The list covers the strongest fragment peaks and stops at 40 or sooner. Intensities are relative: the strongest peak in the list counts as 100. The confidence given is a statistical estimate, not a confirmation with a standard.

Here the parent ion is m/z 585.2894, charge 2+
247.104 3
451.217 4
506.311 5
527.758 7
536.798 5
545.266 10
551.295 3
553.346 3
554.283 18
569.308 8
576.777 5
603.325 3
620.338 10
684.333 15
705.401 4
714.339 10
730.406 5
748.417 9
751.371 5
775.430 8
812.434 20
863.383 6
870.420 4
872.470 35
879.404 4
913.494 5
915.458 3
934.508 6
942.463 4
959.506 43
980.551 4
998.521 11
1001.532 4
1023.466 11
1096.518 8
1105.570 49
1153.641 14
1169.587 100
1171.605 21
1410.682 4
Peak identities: y4 = 569.308, y5 = 684.333, y6 = 812.434, y7 = 998.521, b8 = 1023.466, y4-H2O = 551.295, y5-CH4SO = 620.338, y7-CH4SO = 934.508, precursor-NH3++ = 576.777
Interpretation: GNWKDKFM(+15.99)K (confidence 0.90)
Molecular formula: C53H80N14O14S
Matched intensity: 18%
Backbone bonds with an ion: 5 of 8
Protein match: Leukocyte elastase inhibitor (SERPINB1, P30740)
Location: 169-177
Organism: Homo sapiens
Observed mass: 1168.564 Da
Order not shown by the fragments: G1-N2, K6-M8

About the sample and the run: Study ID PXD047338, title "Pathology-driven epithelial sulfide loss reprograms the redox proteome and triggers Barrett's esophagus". Derived from Homo sapiens. The sample: material: esophageal biopsy. Proteolytic enzyme: trypsin. The experiment used timsTOF Pro 2 as its mass spectrometer.